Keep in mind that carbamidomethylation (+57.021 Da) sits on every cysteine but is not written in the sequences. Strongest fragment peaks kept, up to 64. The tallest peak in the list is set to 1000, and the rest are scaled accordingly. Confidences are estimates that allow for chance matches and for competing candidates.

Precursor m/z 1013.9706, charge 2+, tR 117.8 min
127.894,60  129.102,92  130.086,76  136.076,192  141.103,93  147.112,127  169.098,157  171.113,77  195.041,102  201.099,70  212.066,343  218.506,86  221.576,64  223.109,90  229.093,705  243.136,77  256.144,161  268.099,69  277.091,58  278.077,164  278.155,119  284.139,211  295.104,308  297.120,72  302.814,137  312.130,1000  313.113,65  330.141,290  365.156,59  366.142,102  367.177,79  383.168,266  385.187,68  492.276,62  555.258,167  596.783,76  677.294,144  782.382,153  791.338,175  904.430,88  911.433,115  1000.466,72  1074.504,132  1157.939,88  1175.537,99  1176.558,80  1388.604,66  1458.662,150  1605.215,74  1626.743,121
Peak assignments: 147.112 = y1 +K, 278.155 = y2 +M, 555.258 = y4 +NY, 782.382 = y6 +NI, 911.433 = y7 +E, 1074.504 = y8 +Y, 1175.537 = y9 +T, 1458.662 = y11 +PW, 1626.743 = y13 +PA, 229.093 = b2 +NN, 330.141 = b3 +T, 129.102 = y1-18, 130.086 = y1-17, 212.066 = b2-17, 312.130 = b3-18, 313.113 = b3-17, 383.168 = b4-18, 201.099 = a2, 141.103 = AP-28 internal, 169.098 = AP internal, 256.144 = PW-28 internal, 284.139 = PW internal, 367.177 = PWT-18 internal, 385.187 = PWT internal, 677.294 = PWTYE internal, 791.338 = PWTYEN internal, 136.076 = imm. Y
Plausible peptides: {"NNTAPAPWTYENINYMK": "near certain, 99%"}
Error: +0.6 ppm; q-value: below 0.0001; From protein: Leucine--tRNA ligase (leuS, B4EV14); Location: 93-109; Species: Proteus mirabilis; Precursor neutral mass: 2025.927 Da

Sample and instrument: Organisms in this study: Candida albicans and Proteus mirabilis HI4320. Sample details: strain: HI4320; medium: KBM cell culture medium; treatment: none (unconditioned medium); time: 5 h. The proteins had been digested by trypsin. Instrument of acquisition: Q Exactive HF.